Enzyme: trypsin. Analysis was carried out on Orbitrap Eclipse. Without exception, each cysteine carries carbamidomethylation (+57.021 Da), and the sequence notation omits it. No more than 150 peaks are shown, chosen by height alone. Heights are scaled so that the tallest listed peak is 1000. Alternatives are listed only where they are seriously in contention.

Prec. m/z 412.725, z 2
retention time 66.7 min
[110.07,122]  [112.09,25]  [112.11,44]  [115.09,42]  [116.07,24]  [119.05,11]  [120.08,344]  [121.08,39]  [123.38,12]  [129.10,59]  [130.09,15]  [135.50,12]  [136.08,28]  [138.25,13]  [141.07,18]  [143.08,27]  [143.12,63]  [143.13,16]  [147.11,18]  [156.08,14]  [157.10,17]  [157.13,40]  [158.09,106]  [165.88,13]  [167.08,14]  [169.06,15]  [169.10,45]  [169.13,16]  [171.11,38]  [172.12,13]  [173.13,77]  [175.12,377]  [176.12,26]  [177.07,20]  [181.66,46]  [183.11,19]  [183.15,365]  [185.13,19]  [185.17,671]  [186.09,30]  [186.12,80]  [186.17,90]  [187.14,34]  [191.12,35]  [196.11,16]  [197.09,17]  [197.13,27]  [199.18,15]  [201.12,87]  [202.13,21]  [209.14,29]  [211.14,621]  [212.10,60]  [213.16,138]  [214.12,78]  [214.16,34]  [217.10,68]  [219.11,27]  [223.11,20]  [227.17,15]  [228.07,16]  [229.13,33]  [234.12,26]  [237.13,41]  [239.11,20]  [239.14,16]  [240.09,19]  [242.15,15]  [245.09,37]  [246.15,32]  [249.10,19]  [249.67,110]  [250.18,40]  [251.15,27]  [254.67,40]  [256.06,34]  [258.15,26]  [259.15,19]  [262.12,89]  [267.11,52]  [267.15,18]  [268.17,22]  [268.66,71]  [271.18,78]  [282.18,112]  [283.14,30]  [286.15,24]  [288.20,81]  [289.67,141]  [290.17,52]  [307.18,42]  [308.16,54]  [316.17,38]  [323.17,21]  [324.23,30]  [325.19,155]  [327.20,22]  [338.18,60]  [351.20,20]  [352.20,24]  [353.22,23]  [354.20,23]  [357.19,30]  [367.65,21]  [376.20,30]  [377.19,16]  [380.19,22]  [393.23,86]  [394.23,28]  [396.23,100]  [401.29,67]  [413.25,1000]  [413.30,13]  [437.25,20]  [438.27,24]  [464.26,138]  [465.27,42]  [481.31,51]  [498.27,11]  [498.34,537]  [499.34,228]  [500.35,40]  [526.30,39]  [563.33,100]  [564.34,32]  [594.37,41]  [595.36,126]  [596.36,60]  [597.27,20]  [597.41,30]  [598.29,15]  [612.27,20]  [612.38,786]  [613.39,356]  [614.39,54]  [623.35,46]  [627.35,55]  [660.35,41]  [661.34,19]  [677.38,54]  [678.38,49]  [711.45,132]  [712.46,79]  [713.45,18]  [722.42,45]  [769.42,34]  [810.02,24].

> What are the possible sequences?
FNVAFAR
How sure: 0.99

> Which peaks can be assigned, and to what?
  112.09 imm R-NH3
  120.08 imm F
  121.08 imm F isotope
  158.09 y1-NH3
  175.12 y1
  176.12 y1 isotope
  229.13 y2-NH3
  234.12 a2
  245.09 b2-NH3
  246.15 y2
  262.12 b2
  376.20 y3-NH3
  393.23 y3
  394.23 y3 isotope
  464.26 y4
  465.27 y4 isotope
  563.33 y5
  564.34 y5 isotope
  660.35 y6-NH3
  677.38 y6
  678.38 y6 isotope
Probable second peptide in the scan: LVNPILR/2 at m/z 412.77, with b2 213.16, y2 288.20, b3 327.20, y3 401.29, y4 498.34, y5 612.38, y6 711.45